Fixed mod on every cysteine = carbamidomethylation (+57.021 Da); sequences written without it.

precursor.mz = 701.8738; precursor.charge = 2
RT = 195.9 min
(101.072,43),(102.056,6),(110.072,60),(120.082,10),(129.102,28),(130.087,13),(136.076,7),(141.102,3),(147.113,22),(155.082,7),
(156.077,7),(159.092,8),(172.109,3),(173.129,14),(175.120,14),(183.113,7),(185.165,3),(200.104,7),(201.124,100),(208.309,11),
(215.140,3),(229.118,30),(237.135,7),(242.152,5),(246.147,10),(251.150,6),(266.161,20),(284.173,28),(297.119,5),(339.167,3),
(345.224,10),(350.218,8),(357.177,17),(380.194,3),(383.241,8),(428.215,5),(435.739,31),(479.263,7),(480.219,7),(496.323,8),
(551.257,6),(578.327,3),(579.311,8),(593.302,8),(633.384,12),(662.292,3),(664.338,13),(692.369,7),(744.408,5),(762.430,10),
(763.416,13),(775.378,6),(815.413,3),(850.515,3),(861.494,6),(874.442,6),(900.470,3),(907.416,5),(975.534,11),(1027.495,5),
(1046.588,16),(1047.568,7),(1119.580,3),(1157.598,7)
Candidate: DLQANVEHLVHK - 99%
Mods: none
Molecular formula: C61H99N19O19
Calculated monoisotopic mass: 1401.7365 Da
Matched intensity: 69%
Organism: Felis catus
Residues whose order the peaks leave open: D1-L2
Ions assigned: imm Q at 101.072; imm E at 102.056; imm H at 110.072; y1-H2O at 129.102; y1-NH3 at 130.087; y1 at 147.113; QA-CO internal at 172.109; QA internal at 200.104; a2 at 201.124; b2 at 229.118; VH internal at 237.135; LQ internal at 242.152; HL internal at 251.150; y2-H2O at 266.161; y2 at 284.173; b3-H2O at 339.167; HLV internal at 350.218; b3 at 357.177; EHL internal at 380.194; y3 at 383.241; b4 at 428.215; y8-H2O++ at 479.263; NVEH internal at 480.219; y4 at 496.323; y10-NH3++ at 579.311; y5 at 633.384; y6-H2O at 744.408; y6 at 762.430; y7 at 861.494; b8 at 907.416; y8 at 975.534; y9 at 1046.588; b10 at 1119.580; y10-NH3 at 1157.598

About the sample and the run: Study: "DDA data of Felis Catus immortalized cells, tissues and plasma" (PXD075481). The sample was obtained from Felis catus. Recorded for this sample: material: brain tissue; health: healthy. Protease for the digest: trypsin. The fragmentation method was HCD, and the measurements were made on Q Exactive HF.